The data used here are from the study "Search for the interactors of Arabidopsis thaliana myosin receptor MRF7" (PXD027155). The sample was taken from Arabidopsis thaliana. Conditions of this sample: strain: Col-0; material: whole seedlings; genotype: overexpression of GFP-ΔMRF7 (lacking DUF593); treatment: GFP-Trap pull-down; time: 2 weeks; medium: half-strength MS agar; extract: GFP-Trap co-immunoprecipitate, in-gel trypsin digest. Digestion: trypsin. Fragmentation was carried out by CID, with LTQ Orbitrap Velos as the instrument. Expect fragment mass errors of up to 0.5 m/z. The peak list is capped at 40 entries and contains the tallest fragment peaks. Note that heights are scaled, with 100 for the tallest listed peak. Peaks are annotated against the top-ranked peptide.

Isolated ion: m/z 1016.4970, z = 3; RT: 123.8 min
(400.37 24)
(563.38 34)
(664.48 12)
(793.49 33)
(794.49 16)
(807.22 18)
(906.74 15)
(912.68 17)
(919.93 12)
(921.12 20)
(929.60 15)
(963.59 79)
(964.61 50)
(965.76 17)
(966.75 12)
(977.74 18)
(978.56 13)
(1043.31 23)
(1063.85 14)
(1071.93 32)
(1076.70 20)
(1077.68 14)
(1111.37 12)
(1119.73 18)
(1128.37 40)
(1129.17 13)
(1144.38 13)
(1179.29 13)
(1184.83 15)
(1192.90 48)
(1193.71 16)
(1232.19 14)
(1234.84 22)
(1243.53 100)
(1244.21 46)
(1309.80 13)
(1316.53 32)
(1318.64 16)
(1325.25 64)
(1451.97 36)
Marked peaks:
y4 400.37
y5 563.38
y6 664.48
y7 793.49
y7 isotope 794.49
b14++ 807.22
y8 906.74
b16++ 921.12
y9 963.59
y9 isotope 964.61
b17-H2O++ 977.74
b18++ 1043.31
b19++ 1071.93
y10 1076.70
y10 isotope 1077.68
b20++ 1128.37
b21++ 1192.90
b22++ 1243.53
Peptide: NNAIVC[Propionamide]NIGHFDNEIDMLGLETYPGVK, probability 0.30